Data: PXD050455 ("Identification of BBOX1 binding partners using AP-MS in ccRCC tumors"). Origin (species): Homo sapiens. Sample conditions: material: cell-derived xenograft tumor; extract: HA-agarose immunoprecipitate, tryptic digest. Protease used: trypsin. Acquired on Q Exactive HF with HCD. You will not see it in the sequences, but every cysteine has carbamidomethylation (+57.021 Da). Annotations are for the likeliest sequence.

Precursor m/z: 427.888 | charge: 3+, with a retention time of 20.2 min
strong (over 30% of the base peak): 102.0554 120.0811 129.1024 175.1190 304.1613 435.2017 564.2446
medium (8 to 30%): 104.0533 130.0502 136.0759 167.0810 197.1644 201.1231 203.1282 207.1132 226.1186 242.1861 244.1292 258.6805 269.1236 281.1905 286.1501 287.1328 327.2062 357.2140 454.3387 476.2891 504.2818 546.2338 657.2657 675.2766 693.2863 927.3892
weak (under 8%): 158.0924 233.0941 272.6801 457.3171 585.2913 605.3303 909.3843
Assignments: y1 at 175.1190, y2 at 304.1613, y3 at 435.2017, y4 at 564.2446, y5 at 693.2863, y7 at 927.3892, b2 at 242.1861, y1-NH3 at 158.0924, y2-H2O at 286.1501, y2-NH3 at 287.1328, y4-H2O at 546.2338, y5-H2O at 675.2766, y7-H2O at 909.3843, internal LS at 201.1231, internal KLSF at 476.2891, immonium E at 102.0554, immonium M at 104.0533, immonium F at 120.0811
Peptide: LKLSFEEMER (0.98)
Calculated monoisotopic mass: 1280.6435 Da
Bond coverage: 7 of 9
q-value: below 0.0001
Protein match: Nexilin (NEXN, Q0ZGT2)
Position in protein: 310-319
Taxon: Homo sapiens
Stretches of unproven order: L1-K2, S4-F5